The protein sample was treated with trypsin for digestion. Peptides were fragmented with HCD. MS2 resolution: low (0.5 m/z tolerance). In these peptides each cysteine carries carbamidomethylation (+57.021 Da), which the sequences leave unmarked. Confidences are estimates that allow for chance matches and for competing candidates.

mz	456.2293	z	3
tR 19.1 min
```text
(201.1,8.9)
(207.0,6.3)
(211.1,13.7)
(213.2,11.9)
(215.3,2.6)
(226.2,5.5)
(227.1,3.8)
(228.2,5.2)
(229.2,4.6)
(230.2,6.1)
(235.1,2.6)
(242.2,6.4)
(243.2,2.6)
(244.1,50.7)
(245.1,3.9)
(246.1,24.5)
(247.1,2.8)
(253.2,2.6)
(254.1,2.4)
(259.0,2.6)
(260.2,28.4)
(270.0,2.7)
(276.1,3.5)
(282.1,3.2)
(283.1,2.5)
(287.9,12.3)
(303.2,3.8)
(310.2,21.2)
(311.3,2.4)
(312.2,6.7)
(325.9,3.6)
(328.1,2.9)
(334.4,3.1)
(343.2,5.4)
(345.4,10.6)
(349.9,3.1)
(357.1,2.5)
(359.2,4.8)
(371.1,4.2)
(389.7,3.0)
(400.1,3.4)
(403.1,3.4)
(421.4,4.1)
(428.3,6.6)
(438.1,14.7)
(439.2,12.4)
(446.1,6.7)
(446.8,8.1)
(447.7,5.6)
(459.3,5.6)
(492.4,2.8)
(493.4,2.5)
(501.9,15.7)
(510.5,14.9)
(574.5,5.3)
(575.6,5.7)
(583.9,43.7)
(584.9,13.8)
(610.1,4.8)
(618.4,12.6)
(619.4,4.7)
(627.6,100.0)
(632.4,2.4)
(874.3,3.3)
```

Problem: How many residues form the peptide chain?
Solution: Length: 11 residues.

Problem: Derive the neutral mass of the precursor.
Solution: From (m/z − 1.00728) × 3 we get 1365.666 Da.

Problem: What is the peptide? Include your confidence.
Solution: ISFQSDDDRKR
Confidence: 0.99

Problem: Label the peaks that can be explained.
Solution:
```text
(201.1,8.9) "b2"
(207.0,6.3) "n/a"
(211.1,13.7) "n/a"
(213.2,11.9) "n/a"
(215.3,2.6) "n/a"
(226.2,5.5) "n/a"
(227.1,3.8) "n/a"
(228.2,5.2) "n/a"
(229.2,4.6) "n/a"
(230.2,6.1) "n/a"
(235.1,2.6) "n/a"
(242.2,6.4) "n/a"
(243.2,2.6) "n/a"
(244.1,50.7) "n/a"
(245.1,3.9) "n/a"
(246.1,24.5) "n/a"
(247.1,2.8) "n/a"
(253.2,2.6) "n/a"
(254.1,2.4) "n/a"
(259.0,2.6) "n/a"
(260.2,28.4) "n/a"
(270.0,2.7) "n/a"
(276.1,3.5) "n/a"
(282.1,3.2) "n/a"
(283.1,2.5) "n/a"
(287.9,12.3) "y4²⁺"
(303.2,3.8) "y2"
(310.2,21.2) "n/a"
(311.3,2.4) "n/a"
(312.2,6.7) "n/a"
(325.9,3.6) "n/a"
(328.1,2.9) "n/a"
(334.4,3.1) "n/a"
(343.2,5.4) "n/a"
(345.4,10.6) "y5²⁺"
(349.9,3.1) "n/a"
(357.1,2.5) "n/a"
(359.2,4.8) "n/a"
(371.1,4.2) "n/a"
(389.7,3.0) "n/a"
(400.1,3.4) "n/a"
(403.1,3.4) "n/a"
(421.4,4.1) "n/a"
(428.3,6.6) "n/a"
(438.1,14.7) "n/a"
(439.2,12.4) "n/a"
(446.1,6.7) "n/a"
(446.8,8.1) "n/a"
(447.7,5.6) "n/a"
(459.3,5.6) "n/a"
(492.4,2.8) "n/a"
(493.4,2.5) "n/a"
(501.9,15.7) "n/a"
(510.5,14.9) "y8²⁺"
(574.5,5.3) "n/a"
(575.6,5.7) "n/a"
(583.9,43.7) "y9²⁺"
(584.9,13.8) "n/a"
(610.1,4.8) "n/a"
(618.4,12.6) "y10-H2O²⁺"
(619.4,4.7) "n/a"
(627.6,100.0) "y10²⁺"
(632.4,2.4) "n/a"
(874.3,3.3) "n/a"
```